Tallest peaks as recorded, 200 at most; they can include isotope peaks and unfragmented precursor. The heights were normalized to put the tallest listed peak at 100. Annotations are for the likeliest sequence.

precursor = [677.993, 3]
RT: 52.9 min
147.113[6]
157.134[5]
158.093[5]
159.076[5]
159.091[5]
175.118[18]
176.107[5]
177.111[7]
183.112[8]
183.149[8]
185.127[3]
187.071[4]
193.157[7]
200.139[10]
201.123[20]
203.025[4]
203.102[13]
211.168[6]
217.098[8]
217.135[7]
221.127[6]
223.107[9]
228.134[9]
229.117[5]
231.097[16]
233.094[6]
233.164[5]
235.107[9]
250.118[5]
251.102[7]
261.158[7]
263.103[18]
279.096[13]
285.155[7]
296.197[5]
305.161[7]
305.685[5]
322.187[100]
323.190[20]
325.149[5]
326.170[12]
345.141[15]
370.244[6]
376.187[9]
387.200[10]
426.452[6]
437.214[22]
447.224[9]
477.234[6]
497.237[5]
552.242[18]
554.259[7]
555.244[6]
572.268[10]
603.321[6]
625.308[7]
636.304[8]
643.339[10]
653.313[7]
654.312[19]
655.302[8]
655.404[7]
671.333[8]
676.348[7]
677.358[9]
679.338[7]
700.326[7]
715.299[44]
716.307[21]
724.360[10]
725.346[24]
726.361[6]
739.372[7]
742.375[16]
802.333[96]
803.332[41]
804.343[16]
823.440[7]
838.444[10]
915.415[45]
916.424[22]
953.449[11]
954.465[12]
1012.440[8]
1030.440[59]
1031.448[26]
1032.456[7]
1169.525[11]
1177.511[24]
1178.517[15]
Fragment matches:
175.118 → y1 +R
322.187 → y2 +F
437.214 → y3 +D
552.242 → y4 +D
715.299 → y5 +Y
802.333 → y6 +S
915.415 → y7 +L
1030.440 → y8 +D
1177.511 → y9 +F
231.097 → b2 +TE
345.141 → b3 +N
572.268 → b6 +LGG
671.333 → b7 +V
742.375 → b8 +A
158.093 → y1-NH3
305.161 → y2-NH3
1012.440 → y8-H2O
497.237 → b5-H2O
554.259 → b6-H2O
555.244 → b6-NH3
653.313 → b7-H2O
654.312 → b7-NH3
724.360 → b8-H2O
725.346 → b8-NH3
203.102 → a2
643.339 → a7
157.134 → int AL-CO
183.112 → int LS-H2O
185.127 → int AL
200.139 → int NL-CO
201.123 → int LS
223.107 → int SY-CO
228.134 → int NL
229.117 → int DL
233.164 → int LF-CO
235.107 → int FD-CO
251.102 → int SY
261.158 → int LF
263.103 → int FD
279.096 → int YD
285.155 → int NLG
376.187 → int LFD
447.224 → int ALFD
323.190 → y2 13C
716.307 → y5 13C
803.332 → y6 13C
804.343 → y6 13C2
916.424 → y7 13C
1031.448 → y8 13C
1032.456 → y8 13C2
1178.517 → y9 13C
ID: TENLGGVALFDLSYDDFR
Confidence: 0.99
Mods: none
Formula: C91H134N22O31
Calculated mass: 2030.9585 Da
Share of listed intensity explained: 77%
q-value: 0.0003
Residues whose order the peaks leave open: T1-E2, L4-G6

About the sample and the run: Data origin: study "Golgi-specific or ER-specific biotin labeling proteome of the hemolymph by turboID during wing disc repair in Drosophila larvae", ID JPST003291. Sample source (organism): Drosophila melanogaster. The sample: material: larval hemolymph; genotype: fat body Mgat2-V5-TurboID (Golgi-targeted); treatment: wing disc ablation. Protease for the digest: trypsin. Instrument = Q Exactive; fragmentation = HCD.